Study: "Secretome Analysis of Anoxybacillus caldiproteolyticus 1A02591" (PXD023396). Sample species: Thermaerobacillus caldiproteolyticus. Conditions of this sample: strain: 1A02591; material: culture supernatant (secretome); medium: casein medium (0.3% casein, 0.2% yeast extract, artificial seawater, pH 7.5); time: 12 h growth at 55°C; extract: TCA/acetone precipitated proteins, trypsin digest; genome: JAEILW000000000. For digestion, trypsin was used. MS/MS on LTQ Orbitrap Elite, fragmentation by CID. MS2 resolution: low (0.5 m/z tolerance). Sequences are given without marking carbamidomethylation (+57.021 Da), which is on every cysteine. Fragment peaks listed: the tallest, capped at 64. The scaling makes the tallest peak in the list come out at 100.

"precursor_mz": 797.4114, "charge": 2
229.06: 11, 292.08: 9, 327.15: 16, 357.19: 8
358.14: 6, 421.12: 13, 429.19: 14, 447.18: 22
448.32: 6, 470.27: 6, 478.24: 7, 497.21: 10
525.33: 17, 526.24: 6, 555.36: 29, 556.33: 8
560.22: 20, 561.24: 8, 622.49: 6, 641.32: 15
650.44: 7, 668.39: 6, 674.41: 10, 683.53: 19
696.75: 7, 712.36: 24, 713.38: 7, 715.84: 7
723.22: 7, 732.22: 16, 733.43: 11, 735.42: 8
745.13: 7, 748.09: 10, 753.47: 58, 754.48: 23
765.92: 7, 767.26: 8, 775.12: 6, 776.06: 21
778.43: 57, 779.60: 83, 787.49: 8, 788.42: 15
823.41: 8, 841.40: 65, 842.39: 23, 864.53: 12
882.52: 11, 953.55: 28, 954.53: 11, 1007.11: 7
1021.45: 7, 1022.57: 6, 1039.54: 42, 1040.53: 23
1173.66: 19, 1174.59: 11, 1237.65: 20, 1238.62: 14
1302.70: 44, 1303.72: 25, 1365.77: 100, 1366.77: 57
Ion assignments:
229.06: y2
357.19: y3
555.36: y5
753.47: y7
882.52: y8
953.55: y9
1173.66: y11
1302.70: y12
715.84: y13^2
292.08: b2
478.24: b4
641.32: b5
712.36: b6
841.40: b7
1039.54: b9
1237.65: b11
1365.77: b12
683.53: b12^2
735.42: y7-18
864.53: y8-18
823.41: b7-18
1021.45: b9-18
421.12: b3 or b7^2
788.42: parent-18^2
556.33: y5 isotope
713.38: b6 isotope
754.48: y7 isotope
842.39: b7 isotope
954.53: y9 isotope
1040.53: b9 isotope
1174.59: y11 isotope
1238.62: b11 isotope
1303.72: y12 isotope
1366.77: b12 isotope
Sequence: YKEGYAEPTPTKPL - 99%
Monoisotopic mass: 1592.8086 Da; Error: -0.2 ppm; Bond coverage: 10 of 13; Source protein: Bacterioferritin-associated ferredoxin (HNR31_001982, A0A7V9Z718); Residues: 151-164; Organism: Thermaerobacillus caldiproteolyticus; Order not shown by the fragments: P8-T9, P10-T11, P13-L14